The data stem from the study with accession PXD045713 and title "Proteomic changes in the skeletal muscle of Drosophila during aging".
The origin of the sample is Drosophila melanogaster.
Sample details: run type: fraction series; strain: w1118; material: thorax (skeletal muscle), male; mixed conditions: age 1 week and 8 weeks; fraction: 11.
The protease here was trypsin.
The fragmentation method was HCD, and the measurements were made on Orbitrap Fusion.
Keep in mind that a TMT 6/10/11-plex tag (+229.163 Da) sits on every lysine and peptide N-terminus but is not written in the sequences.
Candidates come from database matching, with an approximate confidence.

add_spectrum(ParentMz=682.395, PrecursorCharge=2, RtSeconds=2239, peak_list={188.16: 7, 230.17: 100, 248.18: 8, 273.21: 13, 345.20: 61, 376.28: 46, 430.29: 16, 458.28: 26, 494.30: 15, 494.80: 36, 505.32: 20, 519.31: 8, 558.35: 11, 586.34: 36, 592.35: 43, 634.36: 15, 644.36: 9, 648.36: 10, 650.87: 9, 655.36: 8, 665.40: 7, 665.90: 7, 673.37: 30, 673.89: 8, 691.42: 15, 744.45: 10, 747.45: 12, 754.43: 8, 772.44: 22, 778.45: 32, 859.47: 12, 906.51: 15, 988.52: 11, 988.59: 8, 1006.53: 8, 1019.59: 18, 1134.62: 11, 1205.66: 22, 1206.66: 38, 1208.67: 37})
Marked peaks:
ion	m/z
y1 +K	376.28
y2 +E	505.32
y3 +S	592.35
y4 +V	691.42
y5 +S	778.45
y6 +Q	906.51
y7 +L	1019.59
b1 +D	345.20
b2 +L	458.28
b3 +Q	586.34
b4 +S	673.37
b5 +V	772.44
b6 +S	859.47
b7 +E	988.52
b4-H2O	655.36
b5-H2O	754.43
a2	430.29
a3	558.35
a5	744.45
precursor-NH3²⁺	673.89
cleaved tag	230.17
Proposed peptide: DLQSVSEK, 99%
Backbone bonds with an ion: 7 of 7
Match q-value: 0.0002
Species: Drosophila melanogaster
Observed mass: 1362.775 Da
Stretches of unproven order: none